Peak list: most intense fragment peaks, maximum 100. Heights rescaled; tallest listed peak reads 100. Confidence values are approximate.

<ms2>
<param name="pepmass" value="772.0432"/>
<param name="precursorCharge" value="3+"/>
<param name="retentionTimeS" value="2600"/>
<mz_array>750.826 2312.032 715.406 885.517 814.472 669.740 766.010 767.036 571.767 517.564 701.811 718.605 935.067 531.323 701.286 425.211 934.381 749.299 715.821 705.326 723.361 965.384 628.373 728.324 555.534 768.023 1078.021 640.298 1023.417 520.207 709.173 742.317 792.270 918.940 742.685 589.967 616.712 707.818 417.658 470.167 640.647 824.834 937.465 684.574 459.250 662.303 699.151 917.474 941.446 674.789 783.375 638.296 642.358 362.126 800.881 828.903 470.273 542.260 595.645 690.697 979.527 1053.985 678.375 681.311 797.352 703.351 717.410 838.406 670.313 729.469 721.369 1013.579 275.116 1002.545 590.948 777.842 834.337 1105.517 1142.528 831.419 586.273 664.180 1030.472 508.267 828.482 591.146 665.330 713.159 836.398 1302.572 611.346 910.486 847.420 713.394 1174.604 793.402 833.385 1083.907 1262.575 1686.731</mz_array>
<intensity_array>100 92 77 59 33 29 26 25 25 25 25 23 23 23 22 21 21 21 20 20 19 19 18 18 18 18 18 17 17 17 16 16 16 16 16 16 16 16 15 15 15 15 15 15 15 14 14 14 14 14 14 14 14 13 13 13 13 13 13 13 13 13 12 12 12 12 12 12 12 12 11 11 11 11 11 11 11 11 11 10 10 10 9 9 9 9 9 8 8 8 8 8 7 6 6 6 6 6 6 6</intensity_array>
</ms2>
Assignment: VALHDQGQYEC[+57.0215]QAVSPVGTVR, highly likely
Mods: carbamidomethylation on C11
Mass error: -4.1 ppm
Bonds covered: 8 of 20
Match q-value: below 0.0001
Neutral mass: 2313.108 Da
Residues the ladder does not order: V1-G7, Y9-C11, V17-R21
Ion assignments:
425.211  b8^2
531.323  y5
611.346  y6-17
628.373  y6
703.351  b7-18
715.406  y7
721.369  b7
742.317  b13-17^2
750.826  b13^2
814.472  y8
831.419  b8-18
885.517  y9
1013.579  y10
1686.731  b15

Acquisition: Proteolysis was carried out with trypsin. Data were collected on timsTOF Pro.